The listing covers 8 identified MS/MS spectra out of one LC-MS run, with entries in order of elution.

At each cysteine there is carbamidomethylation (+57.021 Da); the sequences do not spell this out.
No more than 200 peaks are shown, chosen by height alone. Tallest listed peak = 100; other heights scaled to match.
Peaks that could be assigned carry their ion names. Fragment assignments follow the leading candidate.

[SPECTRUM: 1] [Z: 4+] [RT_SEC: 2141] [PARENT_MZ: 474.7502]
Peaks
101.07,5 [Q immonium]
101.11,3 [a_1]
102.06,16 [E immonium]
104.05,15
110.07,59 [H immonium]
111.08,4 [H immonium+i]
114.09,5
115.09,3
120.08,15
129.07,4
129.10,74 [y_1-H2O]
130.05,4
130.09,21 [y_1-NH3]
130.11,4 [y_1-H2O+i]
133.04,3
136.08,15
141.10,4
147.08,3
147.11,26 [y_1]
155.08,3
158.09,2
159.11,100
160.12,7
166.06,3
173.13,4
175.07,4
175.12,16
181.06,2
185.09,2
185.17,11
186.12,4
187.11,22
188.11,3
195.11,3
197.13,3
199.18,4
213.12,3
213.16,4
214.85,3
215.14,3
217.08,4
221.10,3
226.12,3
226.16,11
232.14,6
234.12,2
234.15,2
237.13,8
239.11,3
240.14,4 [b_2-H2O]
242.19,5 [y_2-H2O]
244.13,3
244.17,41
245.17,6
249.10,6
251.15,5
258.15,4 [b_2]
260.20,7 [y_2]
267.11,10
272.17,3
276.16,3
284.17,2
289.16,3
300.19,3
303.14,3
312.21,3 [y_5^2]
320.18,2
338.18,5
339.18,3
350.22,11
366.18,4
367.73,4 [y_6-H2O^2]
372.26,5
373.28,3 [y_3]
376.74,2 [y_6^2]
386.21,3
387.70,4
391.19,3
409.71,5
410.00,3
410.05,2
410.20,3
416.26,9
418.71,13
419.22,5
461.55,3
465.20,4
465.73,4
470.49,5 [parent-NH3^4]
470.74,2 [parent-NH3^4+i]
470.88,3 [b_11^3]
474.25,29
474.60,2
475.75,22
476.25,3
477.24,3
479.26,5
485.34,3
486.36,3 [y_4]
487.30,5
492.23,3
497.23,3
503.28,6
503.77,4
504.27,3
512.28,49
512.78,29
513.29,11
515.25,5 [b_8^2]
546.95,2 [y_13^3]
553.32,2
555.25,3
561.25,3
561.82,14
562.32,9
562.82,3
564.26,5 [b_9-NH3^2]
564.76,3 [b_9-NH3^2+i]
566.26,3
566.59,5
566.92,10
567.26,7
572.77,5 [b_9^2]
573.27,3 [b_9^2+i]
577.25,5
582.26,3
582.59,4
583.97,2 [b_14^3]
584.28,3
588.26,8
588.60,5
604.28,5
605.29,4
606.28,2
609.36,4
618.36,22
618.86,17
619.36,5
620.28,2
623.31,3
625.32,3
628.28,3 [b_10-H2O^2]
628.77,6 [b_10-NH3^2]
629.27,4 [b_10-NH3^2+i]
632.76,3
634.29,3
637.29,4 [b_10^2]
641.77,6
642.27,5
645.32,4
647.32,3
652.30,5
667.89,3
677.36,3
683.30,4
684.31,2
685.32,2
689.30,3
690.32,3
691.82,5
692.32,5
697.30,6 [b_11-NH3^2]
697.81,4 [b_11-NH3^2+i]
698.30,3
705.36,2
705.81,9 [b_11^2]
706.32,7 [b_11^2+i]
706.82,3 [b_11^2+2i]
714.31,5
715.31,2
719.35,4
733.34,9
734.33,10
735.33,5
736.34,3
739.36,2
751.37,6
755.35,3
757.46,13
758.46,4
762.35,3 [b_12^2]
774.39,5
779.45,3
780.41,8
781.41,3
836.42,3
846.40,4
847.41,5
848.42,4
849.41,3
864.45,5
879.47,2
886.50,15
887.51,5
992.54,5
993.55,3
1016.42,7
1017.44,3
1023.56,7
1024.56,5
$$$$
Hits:
1. KETERQEQDEHLIIK, secure, 99%
Formula: C80H134N24O29
Calculated monoisotopic mass: 1894.9749 Da

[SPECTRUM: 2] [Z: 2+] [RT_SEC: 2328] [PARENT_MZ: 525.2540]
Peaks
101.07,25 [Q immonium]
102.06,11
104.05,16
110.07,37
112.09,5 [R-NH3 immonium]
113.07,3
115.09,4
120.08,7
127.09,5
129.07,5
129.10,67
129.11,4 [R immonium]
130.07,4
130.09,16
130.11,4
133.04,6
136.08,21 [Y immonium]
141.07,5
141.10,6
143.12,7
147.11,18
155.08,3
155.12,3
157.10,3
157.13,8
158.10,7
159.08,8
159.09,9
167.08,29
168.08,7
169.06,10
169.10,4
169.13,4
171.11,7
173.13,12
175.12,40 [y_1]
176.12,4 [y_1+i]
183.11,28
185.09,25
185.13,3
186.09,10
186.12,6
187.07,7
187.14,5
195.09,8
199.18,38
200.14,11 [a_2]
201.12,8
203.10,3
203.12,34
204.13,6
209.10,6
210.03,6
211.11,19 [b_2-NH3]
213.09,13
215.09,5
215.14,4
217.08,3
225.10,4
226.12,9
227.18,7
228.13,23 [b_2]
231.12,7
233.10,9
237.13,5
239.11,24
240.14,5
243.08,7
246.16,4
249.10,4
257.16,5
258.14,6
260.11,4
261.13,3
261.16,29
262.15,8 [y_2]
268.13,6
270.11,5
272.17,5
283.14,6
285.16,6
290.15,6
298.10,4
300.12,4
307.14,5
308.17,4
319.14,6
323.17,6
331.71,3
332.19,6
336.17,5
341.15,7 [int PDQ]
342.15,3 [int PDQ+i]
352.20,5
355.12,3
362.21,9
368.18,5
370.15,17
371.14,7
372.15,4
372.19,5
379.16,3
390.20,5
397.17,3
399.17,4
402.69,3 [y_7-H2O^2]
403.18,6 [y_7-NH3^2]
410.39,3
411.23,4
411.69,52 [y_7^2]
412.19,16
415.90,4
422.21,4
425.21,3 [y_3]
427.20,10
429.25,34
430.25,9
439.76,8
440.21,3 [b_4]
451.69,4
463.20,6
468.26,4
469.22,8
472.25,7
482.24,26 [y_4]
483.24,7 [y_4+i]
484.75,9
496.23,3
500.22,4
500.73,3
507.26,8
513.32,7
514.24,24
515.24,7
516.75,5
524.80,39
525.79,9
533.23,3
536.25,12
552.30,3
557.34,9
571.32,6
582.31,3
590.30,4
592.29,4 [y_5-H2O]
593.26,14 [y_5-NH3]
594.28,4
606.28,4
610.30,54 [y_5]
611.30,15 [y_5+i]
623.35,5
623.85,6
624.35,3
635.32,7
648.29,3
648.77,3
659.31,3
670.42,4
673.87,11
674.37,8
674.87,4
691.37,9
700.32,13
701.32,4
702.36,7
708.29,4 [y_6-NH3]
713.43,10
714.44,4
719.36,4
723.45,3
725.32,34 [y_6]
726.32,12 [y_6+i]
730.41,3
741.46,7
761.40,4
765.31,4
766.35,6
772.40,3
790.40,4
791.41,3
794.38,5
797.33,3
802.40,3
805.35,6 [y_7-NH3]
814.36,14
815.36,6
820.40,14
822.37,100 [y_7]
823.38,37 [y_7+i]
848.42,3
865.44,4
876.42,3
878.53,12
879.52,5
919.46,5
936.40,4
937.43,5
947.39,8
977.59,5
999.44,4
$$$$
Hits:
1. LNPDQGYSR, secure, 99%
Formula: C44H68N14O16
Calculated monoisotopic mass: 1048.4938 Da

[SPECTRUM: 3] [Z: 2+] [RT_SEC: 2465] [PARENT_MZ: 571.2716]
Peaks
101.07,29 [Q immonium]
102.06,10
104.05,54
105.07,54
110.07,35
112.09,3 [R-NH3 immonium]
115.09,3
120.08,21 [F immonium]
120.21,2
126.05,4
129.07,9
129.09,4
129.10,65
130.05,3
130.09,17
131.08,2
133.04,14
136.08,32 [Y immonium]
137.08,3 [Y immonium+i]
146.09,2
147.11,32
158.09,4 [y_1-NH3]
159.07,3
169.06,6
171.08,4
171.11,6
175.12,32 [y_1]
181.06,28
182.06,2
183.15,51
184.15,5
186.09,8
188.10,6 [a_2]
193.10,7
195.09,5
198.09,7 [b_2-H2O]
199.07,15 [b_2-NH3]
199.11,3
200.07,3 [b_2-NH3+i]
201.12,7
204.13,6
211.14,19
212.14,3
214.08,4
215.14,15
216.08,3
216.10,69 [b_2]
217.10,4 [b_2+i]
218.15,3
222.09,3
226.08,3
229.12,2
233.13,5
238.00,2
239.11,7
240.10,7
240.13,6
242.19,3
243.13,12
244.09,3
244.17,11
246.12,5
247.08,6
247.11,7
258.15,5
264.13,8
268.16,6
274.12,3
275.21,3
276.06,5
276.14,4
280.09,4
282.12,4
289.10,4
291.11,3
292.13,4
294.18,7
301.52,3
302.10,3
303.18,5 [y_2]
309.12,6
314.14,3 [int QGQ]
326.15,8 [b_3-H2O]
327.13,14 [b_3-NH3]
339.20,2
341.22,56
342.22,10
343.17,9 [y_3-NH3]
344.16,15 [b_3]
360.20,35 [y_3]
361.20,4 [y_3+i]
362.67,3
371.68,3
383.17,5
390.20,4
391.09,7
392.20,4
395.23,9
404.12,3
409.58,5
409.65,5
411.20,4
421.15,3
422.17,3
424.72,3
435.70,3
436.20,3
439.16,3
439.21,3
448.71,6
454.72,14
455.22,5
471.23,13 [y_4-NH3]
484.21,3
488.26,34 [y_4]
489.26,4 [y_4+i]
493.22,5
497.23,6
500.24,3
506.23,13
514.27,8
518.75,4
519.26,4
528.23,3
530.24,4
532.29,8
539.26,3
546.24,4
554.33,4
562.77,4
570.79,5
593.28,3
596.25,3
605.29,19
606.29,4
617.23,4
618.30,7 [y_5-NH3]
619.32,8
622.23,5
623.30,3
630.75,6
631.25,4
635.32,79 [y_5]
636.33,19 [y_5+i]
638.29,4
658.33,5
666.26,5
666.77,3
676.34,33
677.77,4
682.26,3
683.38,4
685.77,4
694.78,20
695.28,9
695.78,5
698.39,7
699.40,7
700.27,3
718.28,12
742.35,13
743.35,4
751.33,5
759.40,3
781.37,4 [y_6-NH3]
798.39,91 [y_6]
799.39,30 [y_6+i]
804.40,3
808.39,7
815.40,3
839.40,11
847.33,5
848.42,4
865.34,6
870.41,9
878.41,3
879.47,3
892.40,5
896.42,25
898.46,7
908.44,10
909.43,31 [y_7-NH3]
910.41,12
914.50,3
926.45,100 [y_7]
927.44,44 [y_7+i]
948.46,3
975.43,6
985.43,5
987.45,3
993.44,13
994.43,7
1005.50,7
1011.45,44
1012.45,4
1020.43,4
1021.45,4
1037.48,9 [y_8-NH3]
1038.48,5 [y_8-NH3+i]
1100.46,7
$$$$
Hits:
1. SQQYFQGQR, secure, 99%
Formula: C49H72N16O16
Calculated monoisotopic mass: 1140.5312 Da
Likely interfering peptide: HGVETNLGMGK, charge 2, m/z 571.78; its peaks: y_1 147.11, b_2 195.09, y_2 204.13, y_4 392.20, b_6 638.29, b_8 808.39, y_10 1005.50

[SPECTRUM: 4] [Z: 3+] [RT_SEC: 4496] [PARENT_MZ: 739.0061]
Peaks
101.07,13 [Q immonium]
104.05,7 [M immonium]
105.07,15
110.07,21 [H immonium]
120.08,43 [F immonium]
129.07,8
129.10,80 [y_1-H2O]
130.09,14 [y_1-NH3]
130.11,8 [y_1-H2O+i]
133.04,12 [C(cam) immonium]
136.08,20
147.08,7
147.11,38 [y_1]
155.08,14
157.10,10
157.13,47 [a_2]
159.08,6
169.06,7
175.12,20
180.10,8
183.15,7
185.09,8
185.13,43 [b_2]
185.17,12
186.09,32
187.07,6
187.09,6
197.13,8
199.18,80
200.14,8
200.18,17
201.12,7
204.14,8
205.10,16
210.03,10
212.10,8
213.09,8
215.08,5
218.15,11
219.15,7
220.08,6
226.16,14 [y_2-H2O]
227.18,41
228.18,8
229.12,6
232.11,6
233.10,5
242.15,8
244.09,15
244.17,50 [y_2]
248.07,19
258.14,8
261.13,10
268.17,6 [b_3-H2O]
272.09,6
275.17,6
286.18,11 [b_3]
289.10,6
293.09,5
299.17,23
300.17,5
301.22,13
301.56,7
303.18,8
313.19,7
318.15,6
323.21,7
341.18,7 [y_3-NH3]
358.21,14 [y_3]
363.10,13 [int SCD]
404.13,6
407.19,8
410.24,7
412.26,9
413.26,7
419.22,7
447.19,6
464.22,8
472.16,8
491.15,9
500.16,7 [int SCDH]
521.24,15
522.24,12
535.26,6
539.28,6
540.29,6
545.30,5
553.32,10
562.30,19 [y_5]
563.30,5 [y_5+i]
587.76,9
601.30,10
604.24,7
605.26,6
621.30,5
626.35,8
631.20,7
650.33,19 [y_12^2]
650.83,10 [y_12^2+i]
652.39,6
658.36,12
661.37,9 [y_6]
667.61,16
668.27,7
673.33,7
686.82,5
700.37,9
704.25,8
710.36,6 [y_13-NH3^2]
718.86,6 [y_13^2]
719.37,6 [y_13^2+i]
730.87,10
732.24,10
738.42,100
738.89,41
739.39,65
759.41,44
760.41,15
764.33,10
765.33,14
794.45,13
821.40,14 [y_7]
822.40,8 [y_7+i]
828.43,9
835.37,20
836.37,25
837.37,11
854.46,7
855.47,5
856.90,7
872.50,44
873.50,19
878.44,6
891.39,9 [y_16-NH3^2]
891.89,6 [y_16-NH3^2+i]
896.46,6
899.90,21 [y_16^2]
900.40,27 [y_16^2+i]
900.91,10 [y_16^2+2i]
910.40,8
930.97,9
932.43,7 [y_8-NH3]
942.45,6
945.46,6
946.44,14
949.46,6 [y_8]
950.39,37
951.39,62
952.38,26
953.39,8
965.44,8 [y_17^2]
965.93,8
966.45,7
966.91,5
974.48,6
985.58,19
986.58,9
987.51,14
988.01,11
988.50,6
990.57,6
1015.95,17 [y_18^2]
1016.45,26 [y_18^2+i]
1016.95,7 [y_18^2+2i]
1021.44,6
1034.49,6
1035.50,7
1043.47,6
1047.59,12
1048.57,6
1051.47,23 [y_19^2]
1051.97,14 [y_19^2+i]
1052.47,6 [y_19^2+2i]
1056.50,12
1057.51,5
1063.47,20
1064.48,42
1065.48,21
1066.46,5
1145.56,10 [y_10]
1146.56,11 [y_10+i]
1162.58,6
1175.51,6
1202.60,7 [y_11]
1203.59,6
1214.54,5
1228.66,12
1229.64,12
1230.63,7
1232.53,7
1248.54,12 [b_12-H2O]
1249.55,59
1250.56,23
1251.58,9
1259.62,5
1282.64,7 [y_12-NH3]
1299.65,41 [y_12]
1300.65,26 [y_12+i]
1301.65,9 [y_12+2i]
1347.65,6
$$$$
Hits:
1. IATMSCDHPGPVQCVGFNPK, secure, 99%
Formula: C94H147N27O29S3
Calculated monoisotopic mass: 2214.0020 Da

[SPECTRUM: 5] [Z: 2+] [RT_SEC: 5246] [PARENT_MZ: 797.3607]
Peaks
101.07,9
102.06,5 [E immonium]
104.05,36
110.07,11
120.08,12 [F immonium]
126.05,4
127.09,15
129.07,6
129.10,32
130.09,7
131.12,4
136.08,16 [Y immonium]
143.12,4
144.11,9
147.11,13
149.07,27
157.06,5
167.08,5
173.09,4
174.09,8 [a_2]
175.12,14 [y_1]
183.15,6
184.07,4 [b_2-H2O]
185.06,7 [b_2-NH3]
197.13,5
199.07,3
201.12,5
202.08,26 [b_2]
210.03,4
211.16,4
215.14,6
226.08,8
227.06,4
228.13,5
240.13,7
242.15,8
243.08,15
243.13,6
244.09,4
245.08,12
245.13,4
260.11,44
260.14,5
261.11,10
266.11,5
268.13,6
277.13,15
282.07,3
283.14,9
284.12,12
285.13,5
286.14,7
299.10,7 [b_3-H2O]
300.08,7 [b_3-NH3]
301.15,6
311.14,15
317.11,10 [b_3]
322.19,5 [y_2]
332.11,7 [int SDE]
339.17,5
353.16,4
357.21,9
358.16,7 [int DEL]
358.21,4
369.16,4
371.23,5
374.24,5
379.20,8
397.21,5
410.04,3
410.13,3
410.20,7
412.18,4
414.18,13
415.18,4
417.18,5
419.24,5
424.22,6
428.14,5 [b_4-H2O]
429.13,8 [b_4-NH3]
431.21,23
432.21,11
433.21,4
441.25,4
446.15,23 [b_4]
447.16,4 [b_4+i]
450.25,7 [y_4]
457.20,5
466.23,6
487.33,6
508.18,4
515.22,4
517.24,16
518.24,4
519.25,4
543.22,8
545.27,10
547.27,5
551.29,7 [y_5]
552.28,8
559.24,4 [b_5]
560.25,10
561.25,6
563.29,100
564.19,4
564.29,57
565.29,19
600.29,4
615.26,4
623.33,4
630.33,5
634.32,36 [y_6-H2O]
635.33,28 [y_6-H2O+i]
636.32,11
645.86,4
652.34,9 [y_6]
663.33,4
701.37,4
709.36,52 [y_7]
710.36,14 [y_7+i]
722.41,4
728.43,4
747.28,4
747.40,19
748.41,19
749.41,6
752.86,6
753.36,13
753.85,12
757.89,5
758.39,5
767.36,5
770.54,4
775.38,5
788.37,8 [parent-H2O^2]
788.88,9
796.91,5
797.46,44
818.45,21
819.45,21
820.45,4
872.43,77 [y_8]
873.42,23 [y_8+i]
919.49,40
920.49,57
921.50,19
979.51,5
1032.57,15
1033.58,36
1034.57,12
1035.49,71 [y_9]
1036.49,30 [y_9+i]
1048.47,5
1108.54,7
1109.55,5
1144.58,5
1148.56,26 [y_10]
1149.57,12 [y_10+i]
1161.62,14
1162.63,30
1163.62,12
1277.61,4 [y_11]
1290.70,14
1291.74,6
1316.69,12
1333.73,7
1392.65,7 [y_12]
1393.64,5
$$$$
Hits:
1. NSDELYYGTTGAFR, secure, 99%
Formula: C70H100N18O25
Calculated monoisotopic mass: 1592.7107 Da

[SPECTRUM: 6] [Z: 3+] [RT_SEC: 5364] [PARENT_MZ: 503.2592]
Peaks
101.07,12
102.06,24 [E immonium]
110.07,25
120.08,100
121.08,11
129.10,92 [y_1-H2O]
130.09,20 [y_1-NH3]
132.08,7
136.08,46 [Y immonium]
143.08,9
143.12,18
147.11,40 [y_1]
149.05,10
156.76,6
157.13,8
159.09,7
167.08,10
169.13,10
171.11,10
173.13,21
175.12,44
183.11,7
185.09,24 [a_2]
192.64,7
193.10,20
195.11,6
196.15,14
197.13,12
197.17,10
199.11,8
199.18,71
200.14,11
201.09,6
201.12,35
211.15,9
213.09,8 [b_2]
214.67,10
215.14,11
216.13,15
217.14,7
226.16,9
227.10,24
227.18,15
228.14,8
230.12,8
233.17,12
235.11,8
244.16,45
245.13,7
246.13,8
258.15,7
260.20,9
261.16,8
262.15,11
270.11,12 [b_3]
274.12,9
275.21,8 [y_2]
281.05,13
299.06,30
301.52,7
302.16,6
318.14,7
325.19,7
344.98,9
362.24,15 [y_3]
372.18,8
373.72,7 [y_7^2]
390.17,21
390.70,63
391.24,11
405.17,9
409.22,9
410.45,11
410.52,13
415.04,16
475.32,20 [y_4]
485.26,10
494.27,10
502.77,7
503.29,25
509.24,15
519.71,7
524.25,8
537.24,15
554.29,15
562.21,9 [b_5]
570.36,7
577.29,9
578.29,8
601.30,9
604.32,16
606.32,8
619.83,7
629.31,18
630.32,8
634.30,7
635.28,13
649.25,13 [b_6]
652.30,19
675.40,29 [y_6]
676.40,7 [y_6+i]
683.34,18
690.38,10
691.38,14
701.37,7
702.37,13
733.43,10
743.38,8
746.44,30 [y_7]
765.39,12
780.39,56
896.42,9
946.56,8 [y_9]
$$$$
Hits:
1. DPGYESIAAELSKK, secure, 99%
Formula: C66H106N16O24
Calculated monoisotopic mass: 1506.7566 Da

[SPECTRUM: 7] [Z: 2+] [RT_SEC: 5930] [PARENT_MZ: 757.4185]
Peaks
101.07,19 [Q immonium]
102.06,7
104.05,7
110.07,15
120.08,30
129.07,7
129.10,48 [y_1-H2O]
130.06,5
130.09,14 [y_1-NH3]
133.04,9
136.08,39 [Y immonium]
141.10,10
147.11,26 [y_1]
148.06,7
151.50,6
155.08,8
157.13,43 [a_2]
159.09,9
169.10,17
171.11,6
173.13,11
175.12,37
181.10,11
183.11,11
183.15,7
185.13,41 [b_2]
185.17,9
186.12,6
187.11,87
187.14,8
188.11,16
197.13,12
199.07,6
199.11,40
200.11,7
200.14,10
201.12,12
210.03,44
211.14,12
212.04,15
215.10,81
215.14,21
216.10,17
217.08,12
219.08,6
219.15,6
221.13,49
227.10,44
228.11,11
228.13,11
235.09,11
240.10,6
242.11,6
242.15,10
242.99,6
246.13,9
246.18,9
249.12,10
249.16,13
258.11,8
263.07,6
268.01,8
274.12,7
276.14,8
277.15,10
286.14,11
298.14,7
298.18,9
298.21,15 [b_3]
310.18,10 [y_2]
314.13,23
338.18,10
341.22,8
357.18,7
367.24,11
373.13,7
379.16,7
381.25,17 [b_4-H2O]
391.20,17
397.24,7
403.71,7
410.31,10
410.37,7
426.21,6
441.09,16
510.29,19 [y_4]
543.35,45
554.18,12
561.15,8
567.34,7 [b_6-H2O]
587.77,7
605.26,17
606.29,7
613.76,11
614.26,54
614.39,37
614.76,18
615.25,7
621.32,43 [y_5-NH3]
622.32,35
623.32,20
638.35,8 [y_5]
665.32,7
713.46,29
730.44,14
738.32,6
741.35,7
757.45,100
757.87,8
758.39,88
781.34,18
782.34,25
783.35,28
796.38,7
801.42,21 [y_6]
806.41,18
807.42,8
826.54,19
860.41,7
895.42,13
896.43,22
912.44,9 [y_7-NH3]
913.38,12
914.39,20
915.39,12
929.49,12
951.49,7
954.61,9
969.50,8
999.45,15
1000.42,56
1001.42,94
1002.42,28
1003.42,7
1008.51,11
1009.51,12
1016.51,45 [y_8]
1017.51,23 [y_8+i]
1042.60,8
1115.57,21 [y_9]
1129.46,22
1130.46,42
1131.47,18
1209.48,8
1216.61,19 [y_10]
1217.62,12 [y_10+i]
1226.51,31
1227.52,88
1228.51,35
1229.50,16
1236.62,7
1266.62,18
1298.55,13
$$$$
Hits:
1. AILTVSQYQSLYK, secure, 99%
Formula: C70H112N16O21
Calculated monoisotopic mass: 1512.8188 Da

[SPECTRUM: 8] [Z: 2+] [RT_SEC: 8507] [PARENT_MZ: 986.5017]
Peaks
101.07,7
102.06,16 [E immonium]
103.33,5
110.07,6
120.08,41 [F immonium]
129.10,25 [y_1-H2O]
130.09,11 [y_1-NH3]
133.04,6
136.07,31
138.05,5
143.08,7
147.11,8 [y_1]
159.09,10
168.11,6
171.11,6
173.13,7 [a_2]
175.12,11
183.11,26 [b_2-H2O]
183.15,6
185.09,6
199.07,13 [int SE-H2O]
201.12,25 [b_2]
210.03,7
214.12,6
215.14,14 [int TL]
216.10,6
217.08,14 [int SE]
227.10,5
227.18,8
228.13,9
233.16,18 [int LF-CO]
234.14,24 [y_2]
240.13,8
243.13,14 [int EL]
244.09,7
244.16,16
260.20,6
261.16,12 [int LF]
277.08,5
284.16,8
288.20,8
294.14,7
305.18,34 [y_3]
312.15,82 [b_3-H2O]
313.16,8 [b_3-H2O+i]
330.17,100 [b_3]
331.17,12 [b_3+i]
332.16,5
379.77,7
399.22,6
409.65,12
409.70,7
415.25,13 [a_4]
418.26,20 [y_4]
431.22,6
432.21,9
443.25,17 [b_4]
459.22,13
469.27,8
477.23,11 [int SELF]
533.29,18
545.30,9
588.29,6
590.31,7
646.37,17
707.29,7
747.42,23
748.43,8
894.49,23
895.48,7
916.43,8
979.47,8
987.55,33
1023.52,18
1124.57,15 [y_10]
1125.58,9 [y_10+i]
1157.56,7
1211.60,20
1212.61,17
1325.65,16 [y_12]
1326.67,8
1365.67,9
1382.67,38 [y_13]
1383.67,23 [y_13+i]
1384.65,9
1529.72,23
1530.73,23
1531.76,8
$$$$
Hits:
1. LSELFGNSSEFTLEIASK, secure, 99%
Formula: C88H138N20O31
Calculated monoisotopic mass: 1970.9837 Da

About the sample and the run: The material is from Dreissena rostriformis bugensis. Sample details: material: digestive gland. Proteolysis was carried out with trypsin. Mass spectrometer used: Q Exactive HF-X.